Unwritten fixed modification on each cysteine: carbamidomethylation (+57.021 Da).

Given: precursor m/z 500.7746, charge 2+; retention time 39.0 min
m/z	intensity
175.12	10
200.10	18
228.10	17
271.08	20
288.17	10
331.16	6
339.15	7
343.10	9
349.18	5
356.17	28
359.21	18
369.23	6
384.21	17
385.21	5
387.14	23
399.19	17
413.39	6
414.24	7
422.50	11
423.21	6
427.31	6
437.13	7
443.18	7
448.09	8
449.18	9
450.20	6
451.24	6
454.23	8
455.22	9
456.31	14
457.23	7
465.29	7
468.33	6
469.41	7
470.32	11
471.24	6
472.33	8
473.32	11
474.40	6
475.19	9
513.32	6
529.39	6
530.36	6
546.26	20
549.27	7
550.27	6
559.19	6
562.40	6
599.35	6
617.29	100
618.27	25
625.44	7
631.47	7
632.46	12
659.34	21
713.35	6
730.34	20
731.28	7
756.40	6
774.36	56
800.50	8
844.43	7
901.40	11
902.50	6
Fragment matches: 175.12: y1, 271.08: b3, 288.17: y2, 356.17: a4, 359.21: y3, 384.21: b4, 385.21: b4 isotope, 451.24: y8²⁺, 470.32: y4-H2O, 513.32: b5, 599.35: y5-H2O, 617.29: y5, 618.27: y5 isotope, 730.34: y6, 731.28: y6 isotope, 844.43: y7, 901.40: y8, 902.50: y8 isotope
Assignment: VGNIEEAIR 99%
PTMs: none; Elemental formula: C42H73N13O15; Monoisotopic mass: 999.5349 Da; Bond coverage: 8 of 8; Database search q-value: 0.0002; From protein: Clathrin heavy chain (TCDM_03193, V5BJW2); Taxon: Trypanosoma cruzi; Residues the ladder does not order: none

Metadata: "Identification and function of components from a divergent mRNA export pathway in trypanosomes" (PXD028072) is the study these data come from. Sample species: Trypanosoma cruzi Dm28c. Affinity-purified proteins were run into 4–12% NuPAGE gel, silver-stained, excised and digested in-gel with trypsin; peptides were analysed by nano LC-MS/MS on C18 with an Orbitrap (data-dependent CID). The proteins were cleaved with trypsin. Measurements were performed with LTQ Orbitrap XL ETD as the instrument. Fragments were measured at unit resolution, so match them within 0.5 m/z.